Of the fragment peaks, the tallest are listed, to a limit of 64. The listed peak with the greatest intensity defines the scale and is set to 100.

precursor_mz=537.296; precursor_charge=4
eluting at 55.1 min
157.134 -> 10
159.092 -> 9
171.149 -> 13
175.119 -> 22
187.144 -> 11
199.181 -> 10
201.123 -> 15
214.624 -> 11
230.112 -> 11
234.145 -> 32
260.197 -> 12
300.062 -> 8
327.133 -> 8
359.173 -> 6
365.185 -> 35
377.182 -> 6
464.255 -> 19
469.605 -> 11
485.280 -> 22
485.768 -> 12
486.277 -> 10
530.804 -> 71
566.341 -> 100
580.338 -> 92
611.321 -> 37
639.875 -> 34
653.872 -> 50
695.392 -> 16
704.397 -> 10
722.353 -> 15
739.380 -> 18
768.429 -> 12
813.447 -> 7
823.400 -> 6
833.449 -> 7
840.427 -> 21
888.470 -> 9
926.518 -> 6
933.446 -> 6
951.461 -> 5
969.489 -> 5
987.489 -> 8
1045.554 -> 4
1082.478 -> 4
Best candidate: RPIAARPSPGGVFTQFVMSK (confidence 90%)
Modifications: none
Elemental formula: C97H156N28O25S
Calculated mass: 2145.1517 Da
Explained intensity: 60%
Source protein: MAX gene-associated protein (Mga, A2AWL7)
Residues: 1518-1537
Precursor neutral mass: 2145.155 Da
Order not shown by the fragments: R1-G11, S19-K20
Assigned peaks:
- b3-18(2+), 175.119
- internal TQ, 230.112
- y2, 234.145
- internal FTQ-18, 359.173
- y3, 365.185
- internal FTQ, 377.182
- y4, 464.255
- b11(2+), 530.804
- b12(2+), 580.338
- y5, 611.321
- b13(2+), 653.872
- b14-18(2+), 695.392
- b14(2+), 704.397
- y6-17, 722.353
- y6, 739.380
- b15(2+), 768.429
- y7-17, 823.400
- b16-17(2+), 833.449
- y7, 840.427
- y8-18, 969.489
- y8, 987.489

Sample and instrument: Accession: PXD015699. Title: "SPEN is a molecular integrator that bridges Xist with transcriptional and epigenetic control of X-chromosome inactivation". Organism of origin: Mus musculus. The study asks how the Xist-binding protein SPEN mediates gene silencing during X-chromosome loss of activity in mouse embryos and embryonic stem cells. Proteomics after GFP-trap pull-down from nuclear extracts was used to identify protein partners of SPEN's SPOC domain. Sample details: material: nuclear extract; extract: GFP-trap immunoprecipitate. Protease: trypsin. Fragmentation by HCD; spectra measured on Q Exactive HF-X.